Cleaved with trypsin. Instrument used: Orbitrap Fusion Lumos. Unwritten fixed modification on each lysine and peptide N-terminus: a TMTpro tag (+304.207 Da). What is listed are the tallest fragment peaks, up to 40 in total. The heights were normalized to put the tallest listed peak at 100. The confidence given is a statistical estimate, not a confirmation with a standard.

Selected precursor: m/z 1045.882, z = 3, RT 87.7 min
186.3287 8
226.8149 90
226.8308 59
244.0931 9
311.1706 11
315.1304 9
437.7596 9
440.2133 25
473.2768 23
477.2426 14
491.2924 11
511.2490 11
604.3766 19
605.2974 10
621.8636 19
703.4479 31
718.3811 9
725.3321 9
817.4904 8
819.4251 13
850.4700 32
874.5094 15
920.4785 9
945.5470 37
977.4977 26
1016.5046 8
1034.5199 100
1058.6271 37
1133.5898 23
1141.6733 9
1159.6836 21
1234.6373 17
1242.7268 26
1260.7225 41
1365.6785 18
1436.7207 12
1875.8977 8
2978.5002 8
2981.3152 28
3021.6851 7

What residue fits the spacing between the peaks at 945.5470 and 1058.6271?
The gap equals 113.0801 and corresponds to leucine or isoleucine (L/I), which has a residue mass of 113.0841.

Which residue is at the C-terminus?
It is arginine (R).

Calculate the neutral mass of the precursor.
A neutral mass of 3134.624 Da follows from (m/z − 1.00728) × 3.

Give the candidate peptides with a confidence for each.
1. WLVGGGALTTPVNEAMTVGGTTLQSQSR (prob. 0.99)

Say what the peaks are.
1034.5199 (y10) | 1260.7225 (b10) | 1058.6271 (b8) | 945.5470 (b7) | 703.4479 (b3) | 1242.7268 (b10-H2O) | 977.4977 (y9) | 440.2133 (int(PVNE)) | 1133.5898 (y11) | 1159.6836 (b9) | 604.3766 (b2) | 1365.6785 (y13) | 1234.6373 (y12) | 874.5094 (b6) | 477.2426 (y4) | 819.4251 (y7) | 1436.7207 (y14) | 311.1706 (int(PVN)) | 491.2924 (b1) | 511.2490 (int(PVNEA)) | 605.2974 (y5) | 920.4785 (y8) | 718.3811 (y6) | 244.0931 (int(NE)) | 315.1304 (int(NEA)) | 1141.6733 (b9-H2O) | 817.4904 (b5) | 1875.8977 (y18) | 1016.5046 (y10-H2O)

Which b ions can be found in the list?
b1, b2, b3, b5, b6, b7, b8, b9 and b10.

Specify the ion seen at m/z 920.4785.
The signal at m/z 920.4785 is annotated y8: the last 8 residues (TTLQSQSR), charge 1+.